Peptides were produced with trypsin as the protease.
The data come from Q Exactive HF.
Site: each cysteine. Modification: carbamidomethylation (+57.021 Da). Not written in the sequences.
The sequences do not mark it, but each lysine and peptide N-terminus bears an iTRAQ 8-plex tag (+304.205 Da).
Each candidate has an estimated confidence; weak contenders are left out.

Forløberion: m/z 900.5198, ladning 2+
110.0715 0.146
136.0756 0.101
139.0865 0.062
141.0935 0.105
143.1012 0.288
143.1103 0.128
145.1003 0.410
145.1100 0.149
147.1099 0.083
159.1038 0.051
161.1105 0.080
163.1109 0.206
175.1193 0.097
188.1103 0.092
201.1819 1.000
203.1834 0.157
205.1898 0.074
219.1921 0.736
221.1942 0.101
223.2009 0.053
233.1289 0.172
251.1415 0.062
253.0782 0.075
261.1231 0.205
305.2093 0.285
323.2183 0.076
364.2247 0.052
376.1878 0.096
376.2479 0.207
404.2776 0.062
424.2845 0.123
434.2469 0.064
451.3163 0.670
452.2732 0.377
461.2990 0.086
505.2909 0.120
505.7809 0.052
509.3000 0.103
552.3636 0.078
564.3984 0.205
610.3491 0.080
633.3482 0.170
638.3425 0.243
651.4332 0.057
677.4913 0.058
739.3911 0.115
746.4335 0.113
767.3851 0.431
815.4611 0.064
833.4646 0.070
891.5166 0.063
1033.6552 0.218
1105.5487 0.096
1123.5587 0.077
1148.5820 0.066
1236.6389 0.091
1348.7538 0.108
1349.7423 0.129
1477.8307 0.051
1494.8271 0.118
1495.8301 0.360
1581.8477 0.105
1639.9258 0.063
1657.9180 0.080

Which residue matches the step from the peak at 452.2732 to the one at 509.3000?
Subtraction gives 57.0268, which matches the residue mass of glycine (G) (57.0215).

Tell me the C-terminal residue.
K (lysine).

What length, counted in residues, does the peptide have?
The peptide is 11 residues long.

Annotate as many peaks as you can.
451.3163 y1 +K, 564.3984 y2 +L, 677.4913 y3 +I, 1033.6552 y7, 1348.7538 y10 +GEE, 452.2732 b1 +F, 509.3000 b2 +G, 638.3425 b3 +E, 767.3851 b4 +E, 1123.5587 b8, 1236.6389 b9 +I, 1349.7423 b10 +L, 1105.5487 b8-H2O, 424.2845 a1, 610.3491 a3, 739.3911 a4, 891.5166 p-H2O^2, 305.2093 intact tag

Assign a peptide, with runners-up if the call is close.
FGEEPTGTILK (0.99)
Looks chimeric with: AEQISWEVTK/2 at m/z 900.01, with 505.2909 b2, 552.3636 y2, 633.3482 b3, 651.4332 y3, 746.4335 b4, 833.4646 b5, 1148.5820 b7